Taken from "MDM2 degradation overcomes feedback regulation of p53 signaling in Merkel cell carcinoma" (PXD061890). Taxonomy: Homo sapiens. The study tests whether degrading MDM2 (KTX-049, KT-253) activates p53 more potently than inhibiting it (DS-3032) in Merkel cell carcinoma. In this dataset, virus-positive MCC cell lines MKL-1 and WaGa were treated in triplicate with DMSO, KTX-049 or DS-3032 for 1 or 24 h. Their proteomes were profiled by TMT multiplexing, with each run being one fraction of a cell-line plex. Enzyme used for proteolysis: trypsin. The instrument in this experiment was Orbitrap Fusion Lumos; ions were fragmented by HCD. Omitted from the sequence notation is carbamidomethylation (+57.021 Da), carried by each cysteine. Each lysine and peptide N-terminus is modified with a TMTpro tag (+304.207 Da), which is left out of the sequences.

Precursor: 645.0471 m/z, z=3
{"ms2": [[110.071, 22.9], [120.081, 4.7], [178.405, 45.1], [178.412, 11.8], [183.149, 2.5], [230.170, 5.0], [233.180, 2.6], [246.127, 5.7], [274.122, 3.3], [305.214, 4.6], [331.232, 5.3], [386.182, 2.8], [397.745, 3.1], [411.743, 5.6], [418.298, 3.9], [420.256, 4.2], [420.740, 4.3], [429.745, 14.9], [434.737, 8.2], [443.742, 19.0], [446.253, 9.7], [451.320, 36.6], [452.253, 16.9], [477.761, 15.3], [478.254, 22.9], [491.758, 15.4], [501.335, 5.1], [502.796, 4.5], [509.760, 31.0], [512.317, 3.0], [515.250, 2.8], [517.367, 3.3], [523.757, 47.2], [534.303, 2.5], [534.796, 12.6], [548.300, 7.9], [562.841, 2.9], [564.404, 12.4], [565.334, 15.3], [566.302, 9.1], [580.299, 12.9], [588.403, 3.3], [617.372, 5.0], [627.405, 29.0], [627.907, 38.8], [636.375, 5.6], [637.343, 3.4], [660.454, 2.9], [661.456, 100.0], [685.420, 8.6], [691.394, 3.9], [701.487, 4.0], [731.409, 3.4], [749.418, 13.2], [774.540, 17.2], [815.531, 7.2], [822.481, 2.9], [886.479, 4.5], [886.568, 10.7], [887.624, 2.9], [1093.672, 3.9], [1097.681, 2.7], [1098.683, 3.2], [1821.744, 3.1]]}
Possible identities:
  M[Oxidation]LPSHCLLPLK | 0.99
Modifications: oxidation on M1
Formula: C75[13C]14H151N17[15N]4O21S2
Calculated mass: 1932.1186 Da
Matched intensity: 50%
Cleavages seen: 10 of 10
Precursor neutral mass: 1932.119 Da
Stretches of unproven order: none
Peak annotations: 451.320 [y1], 564.404 [y2], 661.456 [y3], 331.232 [y3^2], 774.540 [y4], 887.624 [y5], 636.375 [y8^2], 452.253 [b1], 565.334 [b2], 749.418 [b4], 886.479 [b5], 443.742 [b5^2], 523.757 [b6^2], 580.299 [b7^2], 501.335 [b2-64], 685.420 [b4-64], 731.409 [b4-18], 822.481 [b5-64], 434.737 [b5-18^2], 246.127 [int(CL-28)], 274.122 [int(CL)], 110.071 [imm(H)], 305.214 [cleaved tag]